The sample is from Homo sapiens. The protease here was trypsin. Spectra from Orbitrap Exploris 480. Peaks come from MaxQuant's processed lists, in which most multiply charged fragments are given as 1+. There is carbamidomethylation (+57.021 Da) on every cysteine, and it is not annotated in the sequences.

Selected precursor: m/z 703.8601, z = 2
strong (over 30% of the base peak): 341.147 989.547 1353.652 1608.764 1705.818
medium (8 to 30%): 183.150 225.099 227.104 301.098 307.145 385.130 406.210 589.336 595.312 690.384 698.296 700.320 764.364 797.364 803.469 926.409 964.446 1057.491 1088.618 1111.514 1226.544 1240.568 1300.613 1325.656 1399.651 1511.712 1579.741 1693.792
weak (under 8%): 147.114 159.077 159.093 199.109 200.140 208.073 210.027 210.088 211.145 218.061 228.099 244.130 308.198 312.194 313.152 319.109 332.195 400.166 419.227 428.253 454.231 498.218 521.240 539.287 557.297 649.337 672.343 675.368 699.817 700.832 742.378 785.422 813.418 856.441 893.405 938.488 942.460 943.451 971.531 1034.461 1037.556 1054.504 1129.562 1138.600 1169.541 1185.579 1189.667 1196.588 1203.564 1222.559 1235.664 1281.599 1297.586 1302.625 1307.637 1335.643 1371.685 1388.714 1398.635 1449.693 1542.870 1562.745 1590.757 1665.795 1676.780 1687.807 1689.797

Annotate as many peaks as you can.
147.114 y1 +K; 332.195 y4 +GAG; 419.227 y5 +S; 589.336 y7 +GL; 690.384 y8 +T; 803.469 y9 +L; 989.547 y10 +W; 1088.618 y11 +V; 1189.667 y12 +T; 218.061 b2 +GC; 319.109 b3 +T; 971.531 y10-18; 301.098 b3-18; 400.166 b4-18; 1185.579 b12-18; 159.093 W immonium

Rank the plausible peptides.
#1 GCTVWLTGLSGAGK [very strong, 99%]

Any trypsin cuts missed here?
No missed sites.

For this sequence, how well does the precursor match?
Expected m/z 703.8585; deviation +2.3 ppm.

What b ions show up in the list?
b2 and b3.

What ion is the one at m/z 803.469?
mz=803.469; ion=y9; description=the last 9 residues (LTGLSGAGK), charge 1+